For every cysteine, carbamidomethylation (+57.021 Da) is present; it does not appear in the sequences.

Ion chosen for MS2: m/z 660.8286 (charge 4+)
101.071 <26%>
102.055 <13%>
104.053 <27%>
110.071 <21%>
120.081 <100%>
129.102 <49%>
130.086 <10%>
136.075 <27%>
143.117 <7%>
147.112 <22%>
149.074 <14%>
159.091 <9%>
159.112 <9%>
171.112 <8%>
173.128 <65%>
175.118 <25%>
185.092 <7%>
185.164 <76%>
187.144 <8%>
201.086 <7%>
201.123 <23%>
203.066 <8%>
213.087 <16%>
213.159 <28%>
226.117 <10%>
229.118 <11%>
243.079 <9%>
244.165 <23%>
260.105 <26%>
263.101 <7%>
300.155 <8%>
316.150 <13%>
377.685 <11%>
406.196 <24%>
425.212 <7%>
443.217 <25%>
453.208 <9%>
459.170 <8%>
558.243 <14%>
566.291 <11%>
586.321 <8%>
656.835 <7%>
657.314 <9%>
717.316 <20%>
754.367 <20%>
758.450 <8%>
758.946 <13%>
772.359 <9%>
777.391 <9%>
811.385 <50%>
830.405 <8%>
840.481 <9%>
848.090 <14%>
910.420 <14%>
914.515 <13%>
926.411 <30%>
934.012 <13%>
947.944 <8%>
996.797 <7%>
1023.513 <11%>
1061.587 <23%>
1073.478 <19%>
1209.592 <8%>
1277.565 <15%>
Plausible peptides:
#1 IVTVDLHTDQIQGFFDGPVDHMR (probable)
Elemental formula: C117H178N32O36S; Precursor mass error: +1.9 ppm; Share of listed intensity explained: 55%; Bonds covered: 10 of 22; Source protein: Ribose-phosphate pyrophosphokinase (prs, P9WKE3); Organism: Mycobacterium tuberculosis; Order not fixed by the main ion series: I1-V2, T3-Q12, G13-F14, H21-M22
Explained peaks: 101.071 imm(Q); 104.053 imm(M); 110.071 imm(H); 120.081 imm(F); 173.128 int VT-CO; 175.118 y1; 185.164 a2; 201.123 int VT; 213.159 b2; 229.118 int DL; 263.101 int FD; 316.150 int TVD; 377.685 y6^2+; 406.196 y7^2+; 443.217 y3; 558.243 y4; 657.314 y5; 754.367 y6; 811.385 y7; 926.411 y8; 1073.478 y9; 1277.565 y11

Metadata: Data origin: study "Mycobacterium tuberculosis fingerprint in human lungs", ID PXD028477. Species listed for the study: Homo sapiens and Mycobacterium tuberculosis H37Rv. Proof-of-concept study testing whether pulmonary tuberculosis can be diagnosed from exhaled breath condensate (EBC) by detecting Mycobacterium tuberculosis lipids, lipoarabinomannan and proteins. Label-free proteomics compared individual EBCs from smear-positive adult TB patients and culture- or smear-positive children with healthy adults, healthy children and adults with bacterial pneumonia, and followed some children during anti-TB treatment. Recorded for this sample: material: exhaled breath condensate; extract: total protein, trypsin digest. Enzyme used for proteolysis: trypsin. Which instrument? Q Exactive HF-X.